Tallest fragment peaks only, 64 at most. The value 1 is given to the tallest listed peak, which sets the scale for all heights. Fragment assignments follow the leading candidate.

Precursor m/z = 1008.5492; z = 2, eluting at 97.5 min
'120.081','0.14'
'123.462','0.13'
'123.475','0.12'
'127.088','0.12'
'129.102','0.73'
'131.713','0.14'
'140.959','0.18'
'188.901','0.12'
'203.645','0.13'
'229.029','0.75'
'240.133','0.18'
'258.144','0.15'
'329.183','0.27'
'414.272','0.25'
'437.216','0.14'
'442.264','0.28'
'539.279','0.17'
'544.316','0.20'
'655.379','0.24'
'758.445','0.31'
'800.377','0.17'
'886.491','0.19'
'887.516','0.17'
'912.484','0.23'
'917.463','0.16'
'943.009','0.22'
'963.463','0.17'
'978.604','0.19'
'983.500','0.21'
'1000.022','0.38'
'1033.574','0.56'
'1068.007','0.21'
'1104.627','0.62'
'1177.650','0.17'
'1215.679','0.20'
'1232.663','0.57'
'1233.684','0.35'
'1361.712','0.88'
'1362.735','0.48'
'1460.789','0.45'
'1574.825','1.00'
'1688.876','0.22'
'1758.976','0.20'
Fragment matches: 544.316 [y5+]; 758.445 [y7+ +TI]; 1033.574 [y9+ +FQ]; 1104.627 [y10+ +A]; 1232.663 [y11+ +Q]; 1361.712 [y12+ +E]; 1460.789 [y13+ +V]; 1574.825 [y14+ +N]; 1758.976 [y16+ +AI]; 258.144 [b2+ +KE]; 329.183 [b3+ +A]; 442.264 [b4+ +I]; 655.379 [b6+ +NV]; 912.484 [b8+ +EQ]; 983.500 [b9+ +A]; 943.009 [b17++]; 240.133 [b2-H2O+]; 539.279 [b5-NH3+]; 414.272 [a4+]; 1000.022 [p-NH3++]; 120.081 [Imm-F]
Ranking:
1. KEAINVEQAFQTIARNAL - 99%
Modified residues: none
Chemical formula: C88H146N26O28
Monoisotopic mass: 2015.0800 Da
Mass error: +1.9 ppm
Intensity explained: 59%
Cleavages seen: 11 of 17
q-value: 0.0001
Organism: Homo sapiens
Order not fixed by the main ion series: K1-E2, F10-Q11, T12-I13, A14-A17

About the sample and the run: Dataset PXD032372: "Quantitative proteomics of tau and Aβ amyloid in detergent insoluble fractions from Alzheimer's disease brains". Species: Homo sapiens. Conditions of this sample: material: frontal cortex; clinical group: Alzheimer's disease. Proteolytic enzyme: Lys-N. Data were collected with HCD fragmentation on Orbitrap Eclipse.